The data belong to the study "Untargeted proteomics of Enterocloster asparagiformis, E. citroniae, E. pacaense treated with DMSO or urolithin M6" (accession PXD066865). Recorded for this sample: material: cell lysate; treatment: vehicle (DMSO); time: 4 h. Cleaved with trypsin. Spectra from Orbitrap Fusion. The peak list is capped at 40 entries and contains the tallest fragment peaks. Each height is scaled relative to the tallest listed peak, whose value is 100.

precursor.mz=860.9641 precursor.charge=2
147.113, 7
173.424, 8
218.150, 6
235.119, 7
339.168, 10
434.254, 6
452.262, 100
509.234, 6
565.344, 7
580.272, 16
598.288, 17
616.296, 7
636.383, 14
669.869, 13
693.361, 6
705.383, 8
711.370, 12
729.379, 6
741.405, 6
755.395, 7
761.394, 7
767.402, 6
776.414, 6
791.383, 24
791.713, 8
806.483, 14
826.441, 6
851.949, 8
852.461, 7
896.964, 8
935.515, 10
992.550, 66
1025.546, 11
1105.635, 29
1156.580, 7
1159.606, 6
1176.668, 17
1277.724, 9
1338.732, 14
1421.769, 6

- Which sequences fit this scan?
  EGLGSTAIGEGIAIPHAK - near certain, 99%

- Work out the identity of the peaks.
  y1: 147.11
y2: 218.15
y4: 452.26
y5: 565.34
y6: 636.38
y8: 806.48
y9: 935.52
y10: 992.55
y11: 1105.64
y12: 1176.67
y13: 1277.72
y15: 1421.77
b7: 616.30
b8: 729.38
b13: 1156.58
b4-H2O: 339.17
b7-H2O: 598.29
b8-H2O: 711.37
p-H2O++: 851.95
p-NH3++: 852.46
int(PH): 235.12

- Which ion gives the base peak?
  Peak m/z 452.262 -> y4: the last 4 residues (PHAK), charge 1+.

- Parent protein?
  PTS fructose transporter subunit IIC (ABID13_004123, A0A3E2VQ94, Enterocloster citroniae), residues 52 to 69 (other genes whose proteins hold it: 1).